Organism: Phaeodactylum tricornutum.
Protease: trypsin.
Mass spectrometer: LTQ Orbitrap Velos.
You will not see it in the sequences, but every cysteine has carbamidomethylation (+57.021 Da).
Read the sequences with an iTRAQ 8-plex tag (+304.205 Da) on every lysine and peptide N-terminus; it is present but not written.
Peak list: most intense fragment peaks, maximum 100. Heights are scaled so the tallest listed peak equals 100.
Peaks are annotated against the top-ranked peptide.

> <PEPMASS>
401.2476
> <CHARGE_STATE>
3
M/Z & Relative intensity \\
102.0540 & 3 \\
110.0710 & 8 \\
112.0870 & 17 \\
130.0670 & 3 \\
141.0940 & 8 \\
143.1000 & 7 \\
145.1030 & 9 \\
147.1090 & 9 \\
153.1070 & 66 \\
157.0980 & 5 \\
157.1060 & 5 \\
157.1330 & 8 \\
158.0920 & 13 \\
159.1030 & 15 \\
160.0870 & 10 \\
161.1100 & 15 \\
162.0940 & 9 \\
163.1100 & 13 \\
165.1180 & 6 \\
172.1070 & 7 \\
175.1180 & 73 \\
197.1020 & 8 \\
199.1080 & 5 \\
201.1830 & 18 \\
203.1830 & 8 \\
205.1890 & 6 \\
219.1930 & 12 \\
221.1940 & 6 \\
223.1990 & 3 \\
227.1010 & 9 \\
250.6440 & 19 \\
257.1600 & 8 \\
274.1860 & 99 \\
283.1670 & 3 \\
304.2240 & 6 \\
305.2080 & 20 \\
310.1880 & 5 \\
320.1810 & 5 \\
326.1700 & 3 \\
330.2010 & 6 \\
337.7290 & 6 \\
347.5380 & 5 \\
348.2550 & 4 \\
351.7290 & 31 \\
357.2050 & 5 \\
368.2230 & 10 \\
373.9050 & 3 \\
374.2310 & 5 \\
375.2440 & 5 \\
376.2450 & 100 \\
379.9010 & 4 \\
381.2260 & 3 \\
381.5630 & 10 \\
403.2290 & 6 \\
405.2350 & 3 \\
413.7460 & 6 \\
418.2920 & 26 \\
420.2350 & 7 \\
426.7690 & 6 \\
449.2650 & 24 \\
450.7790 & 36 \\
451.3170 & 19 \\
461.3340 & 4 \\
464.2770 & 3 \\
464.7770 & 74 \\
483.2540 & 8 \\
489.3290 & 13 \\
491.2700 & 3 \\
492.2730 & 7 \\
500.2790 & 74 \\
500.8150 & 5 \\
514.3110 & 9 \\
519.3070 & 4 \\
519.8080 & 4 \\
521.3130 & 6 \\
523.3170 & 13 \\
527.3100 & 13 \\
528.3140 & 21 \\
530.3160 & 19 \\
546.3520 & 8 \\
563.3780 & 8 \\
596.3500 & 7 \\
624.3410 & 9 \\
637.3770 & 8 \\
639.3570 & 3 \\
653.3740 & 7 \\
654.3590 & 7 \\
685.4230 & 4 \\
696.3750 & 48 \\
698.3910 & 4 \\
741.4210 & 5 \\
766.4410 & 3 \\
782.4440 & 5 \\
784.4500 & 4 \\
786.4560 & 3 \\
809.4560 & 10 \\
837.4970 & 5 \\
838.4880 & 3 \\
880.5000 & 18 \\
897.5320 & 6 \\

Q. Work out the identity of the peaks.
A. 175.1180: y1+ | 274.1860: y2+ | 403.2290: y3+ | 500.2790: y4+ | 250.6440: y4++ | 357.2050: y6++ | 413.7460: y7++ | 376.2450: b1+ | 489.3290: b2+ | 546.3520: b3+ | 351.7290: b4++ | 464.7770: b6++ | 514.3110: b7++ | 157.1060: y1-H2O+ | 158.0920: y1-NH3+ | 257.1600: y2-NH3+ | 483.2540: y4-NH3+ | 639.3570: y5-NH3+ | 320.1810: y5-NH3++ | 696.3750: y6-NH3+ | 809.4560: y7-NH3+ | 405.2350: y7-NH3++ | 685.4230: b4-NH3+ | 348.2550: a1+ | 461.3340: a2+ | 199.1080: internal PE-CO | 227.1010: internal PE | 326.1700: internal PEV | 102.0540: imm E | 112.0870: imm R-NH3

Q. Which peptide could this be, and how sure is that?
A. AIGRPEVR
Confidence in the match: almost certain